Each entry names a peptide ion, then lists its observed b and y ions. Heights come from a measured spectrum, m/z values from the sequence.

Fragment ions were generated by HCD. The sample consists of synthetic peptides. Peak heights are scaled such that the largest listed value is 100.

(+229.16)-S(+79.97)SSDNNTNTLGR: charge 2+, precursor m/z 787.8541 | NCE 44
> [175.119,100] = y1+
> [232.140,37] = y2+
> [345.224,34] = y3+
> [397.169,16] = b1+
> [446.272,27] = y4+
> [560.315,19] = y5+
> [661.363,17] = y6+
> [686.260,12] = b4+
> [775.406,11] = y7+
> [800.302,12] = b5+
> [889.449,65] = y8+
> [914.345,5] = b6+
> [1004.476,6] = y9+
> [1178.540,8] = y11+

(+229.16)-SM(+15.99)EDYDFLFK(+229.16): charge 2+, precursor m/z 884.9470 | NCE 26
> [317.202,9] = b1+
> [376.276,36] = y1+
> [464.238,3] = b2+
> [523.344,31] = y2+
> [593.280,9] = b3+
> [636.428,14] = y3+
> [708.307,60] = b4+
> [783.497,100] = y4+
> [898.524,11] = y5+
> [986.397,71] = b6+
> [1061.587,67] = y6+
> [1133.466,8] = b7+
> [1176.614,8] = y7+
> [1246.550,19] = b8+
> [1393.618,22] = b9+
> [1452.692,9] = y9+

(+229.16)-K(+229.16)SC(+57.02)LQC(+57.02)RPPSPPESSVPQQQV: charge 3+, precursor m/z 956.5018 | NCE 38
> [118.086,6] = y1+
> [246.145,12] = y2+
> [374.203,15] = y3+
> [417.749,3] = b3++
> [502.262,2] = y4+
> [538.320,4] = b5++
> [587.428,28] = b1+
> [599.315,46] = y5+
> [618.336,2] = b6++
> [674.460,5] = b2+
> [696.386,13] = b7++
> [834.491,3] = b3+
> [836.955,22] = b10++
> [885.481,2] = b11++
> [934.008,2] = b12++
> [947.575,4] = b4+
> [998.529,28] = b13++
> [1042.045,22] = b14++
> [1075.633,8] = b5+
> [1085.561,100] = b15++
> [1135.095,33] = b16++
> [1183.622,3] = b17++
> [1195.595,3] = y11+
> [1235.664,4] = b6+
> [1247.651,12] = b18++
> [1375.710,2] = b20++
> [1391.765,5] = b7+

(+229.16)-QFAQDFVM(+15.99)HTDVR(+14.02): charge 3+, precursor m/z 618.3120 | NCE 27
> [120.081,16] = imm F
> [189.135,5] = y1+
> [288.203,98] = y2+
> [321.172,10] = y5++
> [394.690,15] = y6++
> [403.230,3] = y3+
> [444.224,7] = y7++
> [504.278,10] = y4+
> [505.297,6] = b2+
> [517.758,17] = y8++
> [576.334,24] = b3+
> [641.337,22] = y5+
> [675.329,6] = b9++
> [704.393,5] = b4+
> [725.853,3] = b10++
> [783.366,100] = b11++
> [788.372,18] = y6+
> [819.420,36] = b5+
> [832.901,4] = b12++
> [887.440,4] = y7+
> [966.488,14] = b6+
> [1065.557,8] = b7+
> [1212.592,5] = b8+